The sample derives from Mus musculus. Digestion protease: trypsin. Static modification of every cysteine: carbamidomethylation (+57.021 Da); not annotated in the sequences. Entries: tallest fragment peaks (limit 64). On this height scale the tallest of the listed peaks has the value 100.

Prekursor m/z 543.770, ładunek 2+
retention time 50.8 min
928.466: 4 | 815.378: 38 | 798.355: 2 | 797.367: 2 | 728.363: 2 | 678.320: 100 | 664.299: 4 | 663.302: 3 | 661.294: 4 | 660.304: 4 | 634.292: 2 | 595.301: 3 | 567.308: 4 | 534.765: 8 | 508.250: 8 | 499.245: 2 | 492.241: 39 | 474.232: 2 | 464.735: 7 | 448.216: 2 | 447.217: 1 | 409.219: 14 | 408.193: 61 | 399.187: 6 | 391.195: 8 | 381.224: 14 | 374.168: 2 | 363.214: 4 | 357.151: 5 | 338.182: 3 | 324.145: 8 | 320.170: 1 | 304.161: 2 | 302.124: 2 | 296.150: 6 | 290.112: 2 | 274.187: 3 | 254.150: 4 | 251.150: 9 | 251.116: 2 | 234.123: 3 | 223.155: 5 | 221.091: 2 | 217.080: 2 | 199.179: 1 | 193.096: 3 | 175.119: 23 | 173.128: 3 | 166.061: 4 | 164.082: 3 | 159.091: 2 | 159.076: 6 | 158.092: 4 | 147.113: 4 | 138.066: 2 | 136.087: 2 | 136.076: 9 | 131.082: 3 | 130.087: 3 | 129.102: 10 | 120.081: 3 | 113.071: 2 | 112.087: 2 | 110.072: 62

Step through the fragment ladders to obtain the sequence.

Charge 2+ and m/z 543.770 put the neutral mass of the precursor at 1085.525 Da.

In the y series, reading runs from the C-terminus and begins at water plus a proton (19.018):
y1 175.119: +156.101 = R
y2 304.161: +129.042 = E
y3 391.195: +87.034 = S
y4 492.241: +101.046 = T
y5 678.320: +186.079 = W
y6 815.378: +137.058 = H
y7 928.466: +113.088 = L/I
Delta mass, final y ion to intact peptide (MH+): 158.07 = a gap that could be A + S, or G + T

Reading from the N-terminal end, the b series starts at a proton (1.007):
b2 159.076: +158.069 = a gap that could be A + S, or G + T
b4 409.219: +250.143 = a gap that could be H + L/I
b5 595.301: +186.082 = W

Reading, N- to C-terminus: [gap 158.069]LHWTSER (unresolved stretches are given as masses). L stands for leucine or isoleucine, which have the same mass.

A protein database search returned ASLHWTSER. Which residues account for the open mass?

158.069 Da is AS, whose residues add up to 158.069.
The peptide's calculated mass is 1085.525 Da.

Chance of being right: 0.99
Peak annotations: 678.320 is y5, 110.072 is H immonium, 408.193 is y6^2+, 492.241 is y4, 815.378 is y6, 175.119 is y1, 381.224 is a4, 409.219 is b4, 251.150 is internal-LH, 534.765 is p-H2O^2+, 508.250 is y8^2+, 324.145 is internal-HW, 391.195 is y3, 464.735 is y7^2+, 296.150 is internal-HW-CO, 399.187 is y6-H2O^2+, 159.076 is b2, 223.155 is internal-LH-CO, 254.150 is b3-H2O, 928.466 is y7, 660.304 is y5-H2O, 661.294 is y5-NH3, 158.092 is y1-NH3, 338.182 is internal-SLH, 131.082 is a2, 595.301 is b5, 159.091 is W immonium, 374.168 is y3-NH3, 798.355 is y6-NH3, 474.232 is y4-H2O, 797.367 is y6-H2O, 112.087 is R-NH3 immonium, 499.245 is y8-H2O^2+, 304.161 is y2, 217.080 is internal-SE, 320.170 is internal-SLH-H2O